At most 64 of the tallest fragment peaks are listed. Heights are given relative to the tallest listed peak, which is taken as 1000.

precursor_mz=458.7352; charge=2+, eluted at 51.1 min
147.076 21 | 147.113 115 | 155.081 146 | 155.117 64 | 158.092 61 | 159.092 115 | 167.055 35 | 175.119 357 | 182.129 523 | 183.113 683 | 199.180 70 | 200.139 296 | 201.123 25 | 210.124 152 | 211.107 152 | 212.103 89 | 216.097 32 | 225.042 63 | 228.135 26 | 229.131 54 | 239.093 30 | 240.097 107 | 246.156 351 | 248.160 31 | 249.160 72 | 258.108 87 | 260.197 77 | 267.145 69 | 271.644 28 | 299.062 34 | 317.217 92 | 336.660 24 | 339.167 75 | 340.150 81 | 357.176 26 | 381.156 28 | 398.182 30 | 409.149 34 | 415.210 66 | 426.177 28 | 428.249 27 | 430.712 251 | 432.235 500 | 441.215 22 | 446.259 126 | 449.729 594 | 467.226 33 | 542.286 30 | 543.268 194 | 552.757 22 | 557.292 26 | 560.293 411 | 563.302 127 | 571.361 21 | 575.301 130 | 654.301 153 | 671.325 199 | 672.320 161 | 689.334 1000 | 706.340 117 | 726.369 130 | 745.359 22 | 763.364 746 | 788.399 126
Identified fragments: {"y1-NH3": 158.092, "immonium W": 159.092, "y1": 175.119, "a2": 200.139, "b2-H2O": 210.124, "b2-NH3": 211.107, "b2": 228.135, "y2-NH3": 229.131, "EQ-H2O internal": 240.097, "y2": 246.156, "EQ internal": 258.108, "y5-NH3++": 336.660, "b3-H2O": 339.167, "b3-NH3": 340.150, "b3": 357.176, "y3-NH3": 415.210, "y3": 432.235, "p-H2O++": 449.729, "b4-H2O": 467.226, "y4-H2O": 542.286, "y4-NH3": 543.268, "y4": 560.293, "y5": 689.334, "y6": 788.399}
Shortlist:
#1 QVEQWAR: 0.99
Calculated monoisotopic mass: 915.4563 Da | Mass error: -0.5 ppm | Explained intensity: 51% | Cleavages seen: 6 of 6 | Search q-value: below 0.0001 | Neutral mass: 915.456 Da | Order taken from the database: none
Further peaks fit a co-eluting peptide: GPGMEEGLK, 2+, precursor 459.22. Ions: y1 147.113, b2 155.081, b3 212.103, y2 260.197, y3 317.217, y4 446.259, y5 575.301, y6 706.340, y7 763.364

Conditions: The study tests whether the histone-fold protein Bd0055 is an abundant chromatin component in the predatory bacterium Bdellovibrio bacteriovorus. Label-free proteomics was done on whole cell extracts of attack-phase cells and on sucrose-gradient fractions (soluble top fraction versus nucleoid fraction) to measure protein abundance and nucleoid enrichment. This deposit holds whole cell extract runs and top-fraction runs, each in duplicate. The sample: organism: Bdellovibrio bacteriovorus; material: cells; extract: whole cell extract; method: Q Exactive, HCD, 120 min gradient. The proteins underwent trypsin digestion. The spectra were recorded with HCD fragmentation.